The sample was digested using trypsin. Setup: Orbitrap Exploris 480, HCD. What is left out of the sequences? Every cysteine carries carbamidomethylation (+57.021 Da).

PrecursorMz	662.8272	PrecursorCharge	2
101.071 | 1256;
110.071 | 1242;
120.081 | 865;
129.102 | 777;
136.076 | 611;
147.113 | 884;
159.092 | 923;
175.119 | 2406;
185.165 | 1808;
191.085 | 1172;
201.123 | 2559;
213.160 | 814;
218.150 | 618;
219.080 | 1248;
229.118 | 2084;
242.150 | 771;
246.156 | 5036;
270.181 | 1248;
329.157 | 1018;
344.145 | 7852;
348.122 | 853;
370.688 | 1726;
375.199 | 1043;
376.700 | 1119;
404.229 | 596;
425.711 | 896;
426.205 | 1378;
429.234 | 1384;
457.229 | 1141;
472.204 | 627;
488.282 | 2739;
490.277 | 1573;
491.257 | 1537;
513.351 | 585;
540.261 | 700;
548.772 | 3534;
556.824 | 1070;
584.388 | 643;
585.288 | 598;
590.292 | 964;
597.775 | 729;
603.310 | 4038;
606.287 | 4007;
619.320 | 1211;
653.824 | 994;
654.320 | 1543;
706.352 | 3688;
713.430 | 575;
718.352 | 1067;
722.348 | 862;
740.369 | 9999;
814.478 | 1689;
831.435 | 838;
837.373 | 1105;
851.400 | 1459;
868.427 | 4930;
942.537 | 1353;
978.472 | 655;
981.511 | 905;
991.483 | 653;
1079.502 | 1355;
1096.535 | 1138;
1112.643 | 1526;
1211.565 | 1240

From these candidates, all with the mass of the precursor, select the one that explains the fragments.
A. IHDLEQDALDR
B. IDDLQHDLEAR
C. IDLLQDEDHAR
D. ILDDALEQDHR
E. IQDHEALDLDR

Choice B (IDDLQHDLEAR). Matched b and y ions by option: 5 for A, 21 for B, 9 for C, 5 for D and 5 for E.

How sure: 0.99
Annotation:
175.119	y1 +R
246.156	y2 +A
375.199	y3 +E
488.282	y4 +L
603.310	y5 +D
740.369	y6 +H
370.688	y6^2
868.427	y7 +Q
981.511	y8 +L
491.257	y8^2
1096.535	y9 +D
548.772	y9^2
1211.565	y10 +D
606.287	y10^2
229.118	b2 +ID
344.145	b3 +D
457.229	b4 +L
585.288	b5 +Q
722.348	b6 +H
837.373	b7 +D
1079.502	b9 +LE
851.400	y7-NH3
425.711	y7-H2O^2
426.205	y7-NH3^2
597.775	y10-NH3^2
201.123	a2
429.234	a4
653.824	precursor-H2O^2
654.320	precursor-NH3^2
242.150	internal LQ
472.204	internal DDLQ
101.071	imm Q
110.071	imm H
Further peaks fit a co-eluting peptide: M(+15.99)AEM(+15.99)IQADWAK, charge 2, m/z 663.30; its peaks: y1 147.113, y2 218.150, b2 219.080, b3 348.122, y3 404.229, y5 590.292, y6 718.352, y7 831.435, y8 978.472